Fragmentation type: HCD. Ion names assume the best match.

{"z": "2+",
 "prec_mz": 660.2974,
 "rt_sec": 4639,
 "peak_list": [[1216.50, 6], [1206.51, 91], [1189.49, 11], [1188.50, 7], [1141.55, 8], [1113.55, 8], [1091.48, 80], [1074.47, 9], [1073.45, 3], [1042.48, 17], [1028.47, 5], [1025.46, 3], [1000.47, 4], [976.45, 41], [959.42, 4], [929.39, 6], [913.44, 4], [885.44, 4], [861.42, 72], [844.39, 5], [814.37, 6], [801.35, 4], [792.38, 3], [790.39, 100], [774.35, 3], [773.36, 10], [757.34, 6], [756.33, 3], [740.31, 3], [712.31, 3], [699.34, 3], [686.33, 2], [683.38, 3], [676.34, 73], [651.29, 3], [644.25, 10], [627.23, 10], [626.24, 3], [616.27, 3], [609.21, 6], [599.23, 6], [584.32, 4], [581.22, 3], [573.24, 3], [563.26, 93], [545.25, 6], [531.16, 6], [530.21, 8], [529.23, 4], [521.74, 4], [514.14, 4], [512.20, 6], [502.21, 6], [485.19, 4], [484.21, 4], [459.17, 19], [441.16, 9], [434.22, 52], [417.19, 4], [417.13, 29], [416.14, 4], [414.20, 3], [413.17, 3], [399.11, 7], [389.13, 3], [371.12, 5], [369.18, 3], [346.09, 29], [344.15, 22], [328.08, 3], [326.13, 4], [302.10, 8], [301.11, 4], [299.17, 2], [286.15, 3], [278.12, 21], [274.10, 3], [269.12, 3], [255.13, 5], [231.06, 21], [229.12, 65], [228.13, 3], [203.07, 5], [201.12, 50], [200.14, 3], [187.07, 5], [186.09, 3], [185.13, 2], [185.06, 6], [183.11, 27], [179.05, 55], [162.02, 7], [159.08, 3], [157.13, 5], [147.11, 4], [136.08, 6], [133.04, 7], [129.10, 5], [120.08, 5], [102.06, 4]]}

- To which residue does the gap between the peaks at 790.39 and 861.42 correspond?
  The residue mass of alanine (A) is 71.04, which matches the gap of 71.03.

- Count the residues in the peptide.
  The peptide has 11 residues.

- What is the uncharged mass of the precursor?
  (m/z − 1.00728) × 2 = 1318.580 Da.

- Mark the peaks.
    102.06 imm E
  133.04 imm C(cam)
  159.08 internal-DA-CO
  179.05 y_1
  186.09 internal-AN
  187.07 internal-DA
  200.14 internal-NL-CO
  201.12 a_2
  203.07 internal-DD-CO
  228.13 internal-NL
  229.12 b_2
  231.06 internal-DD
  278.12 y_2
  286.15 internal-ER
  299.17 internal-ANL
  301.11 internal-DAN
  302.10 internal-DDA
  326.13 b_3-H2O
  344.15 b_3
  346.09 internal-DDD
  414.20 internal-DANL
  416.14 internal-DDAN
  417.13 internal-DDDA
  417.19 y_3-NH3
  434.22 y_3
  441.16 b_4-H2O
  459.17 b_4
  502.21 a_5
  512.20 b_5-H2O
  521.74 b_9^2
  530.21 b_5
  545.25 y_4-H2O
  563.26 y_4
  626.24 b_6-H2O
  627.23 b_6-NH3
  644.25 b_6
  651.29 p-H2O^2
  676.34 y_5
  740.31 b_7-NH3
  757.34 b_7
  773.36 y_6-NH3
  790.39 y_6
  844.39 y_7-NH3
  861.42 y_7
  959.42 y_8-NH3
  976.45 y_8
  1025.46 b_9-NH3
  1042.48 b_9
  1091.48 y_9
  1113.55 a_10
  1141.55 b_10
  1188.50 y_10-H2O
  1189.49 y_10-NH3
  1206.51 y_10

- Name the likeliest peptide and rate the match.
  IDDDANLERVC[Carbamidomethyl] - 0.99

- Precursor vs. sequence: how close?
  The calculated m/z equals 660.2984; accordingly, the error equals -1.6 ppm.